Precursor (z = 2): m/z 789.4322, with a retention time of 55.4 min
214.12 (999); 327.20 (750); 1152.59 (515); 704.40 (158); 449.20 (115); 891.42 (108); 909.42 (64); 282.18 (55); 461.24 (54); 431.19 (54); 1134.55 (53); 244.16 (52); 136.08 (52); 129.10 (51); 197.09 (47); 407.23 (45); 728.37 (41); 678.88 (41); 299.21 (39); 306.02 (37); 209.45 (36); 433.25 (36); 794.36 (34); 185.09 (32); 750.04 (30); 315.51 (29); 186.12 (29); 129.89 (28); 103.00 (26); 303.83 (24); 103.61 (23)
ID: VNLVPSYTPSLYPK
Certainty: very likely
PTMs: none; Elemental formula: C75H116N16O21; Calculated mass: 1576.8501 Da; Error: -0.2 ppm; Bond coverage: 6 of 13; Taxon: Homo sapiens; Precursor neutral mass: 1576.850 Da
Peaks accounted for:
b2	214.12
b3	327.20
y10	1152.59
y6	704.40
int. PSYT	449.20
int. PSLY	461.24
y2	244.16
Imm-Y	136.08
y1-H2O	129.10
b2-NH3	197.09
y3	407.23
a3	299.21
int. PS	185.09
a2	186.12

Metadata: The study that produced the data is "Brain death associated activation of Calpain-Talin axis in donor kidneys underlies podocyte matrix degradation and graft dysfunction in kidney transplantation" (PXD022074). Sample from Homo sapiens. The proteins underwent trypsin digestion. The measurements were made on Q Exactive HF.